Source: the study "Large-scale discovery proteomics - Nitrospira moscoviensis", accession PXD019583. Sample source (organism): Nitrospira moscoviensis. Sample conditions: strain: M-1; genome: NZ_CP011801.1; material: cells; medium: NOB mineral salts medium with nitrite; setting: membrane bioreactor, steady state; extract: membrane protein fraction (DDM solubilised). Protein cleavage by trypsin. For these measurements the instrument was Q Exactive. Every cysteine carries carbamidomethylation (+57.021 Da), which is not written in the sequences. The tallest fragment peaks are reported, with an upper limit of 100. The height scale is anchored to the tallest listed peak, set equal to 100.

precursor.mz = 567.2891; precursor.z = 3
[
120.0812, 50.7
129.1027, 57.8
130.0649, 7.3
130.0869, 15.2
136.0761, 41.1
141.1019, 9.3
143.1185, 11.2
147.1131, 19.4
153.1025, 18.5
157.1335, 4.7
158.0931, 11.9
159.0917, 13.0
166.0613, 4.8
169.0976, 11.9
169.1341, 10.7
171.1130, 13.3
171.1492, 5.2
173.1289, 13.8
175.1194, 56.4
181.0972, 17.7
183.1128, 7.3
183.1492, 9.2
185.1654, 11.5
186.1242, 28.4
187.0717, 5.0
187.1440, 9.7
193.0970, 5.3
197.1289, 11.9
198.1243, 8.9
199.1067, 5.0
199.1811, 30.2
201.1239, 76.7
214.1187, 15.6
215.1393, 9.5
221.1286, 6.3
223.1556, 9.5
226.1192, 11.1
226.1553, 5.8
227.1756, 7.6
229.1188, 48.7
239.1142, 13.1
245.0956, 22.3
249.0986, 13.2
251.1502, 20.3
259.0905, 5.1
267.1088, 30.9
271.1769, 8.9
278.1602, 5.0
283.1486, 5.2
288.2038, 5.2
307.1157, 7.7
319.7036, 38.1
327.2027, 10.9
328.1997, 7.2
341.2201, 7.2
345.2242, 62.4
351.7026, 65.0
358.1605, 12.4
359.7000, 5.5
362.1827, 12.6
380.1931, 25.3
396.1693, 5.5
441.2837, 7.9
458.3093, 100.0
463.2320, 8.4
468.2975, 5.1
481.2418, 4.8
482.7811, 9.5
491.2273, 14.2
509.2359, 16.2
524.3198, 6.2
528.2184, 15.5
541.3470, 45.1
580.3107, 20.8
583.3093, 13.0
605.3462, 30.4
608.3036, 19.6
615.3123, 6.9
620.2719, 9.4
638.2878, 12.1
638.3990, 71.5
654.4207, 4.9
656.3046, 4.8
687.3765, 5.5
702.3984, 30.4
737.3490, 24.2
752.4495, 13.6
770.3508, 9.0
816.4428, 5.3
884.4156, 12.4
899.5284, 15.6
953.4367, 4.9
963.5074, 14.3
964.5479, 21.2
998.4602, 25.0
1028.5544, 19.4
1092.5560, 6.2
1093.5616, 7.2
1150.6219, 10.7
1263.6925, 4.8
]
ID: VEELHEFNPM(+15.99)LGLR
Confidence: 99%
Modifications: oxidation on M10 | Formula: C75H118N20O23S | Error: +3.2 ppm | Intensity explained: 55% | Bond coverage: 12 of 13 | Source protein: Pyruvate, phosphate dikinase (ppdK, A0A0K2GF53) | Location: 678-691 | Organism: Nitrospira moscoviensis | Order not shown by the fragments: V1-E2
Interpreted peaks: 120.0812: Imm-F; 158.0931: y1-NH3; 175.1194: y1; 201.1239: a2; 229.1188: b2; 271.1769: y2-NH3; 288.2038: y2; 319.7036: y6-CH4SO²⁺; 328.1997: y3-NH3; 345.2242: y3; 351.7026: y6²⁺; 358.1605: b3; 362.1827: int. ELH-H2O; 380.1931: int. ELH; 441.2837: y4-NH3; 458.3093: y4; 509.2359: int. EELH; 528.2184: int. HEFN; 541.3470: y5-CH4SO; 580.3107: a5; 583.3093: y10-CH4SO²⁺; 605.3462: y5; 608.3036: b5; 615.3123: y10²⁺; 638.3990: y6-CH4SO; 702.3984: y6; 737.3490: b6; 816.4428: y7; 884.4156: b7; 963.5074: y8; 998.4602: b8; 1028.5544: y9-CH4SO; 1092.5560: y9; 1093.5616: y9 iso1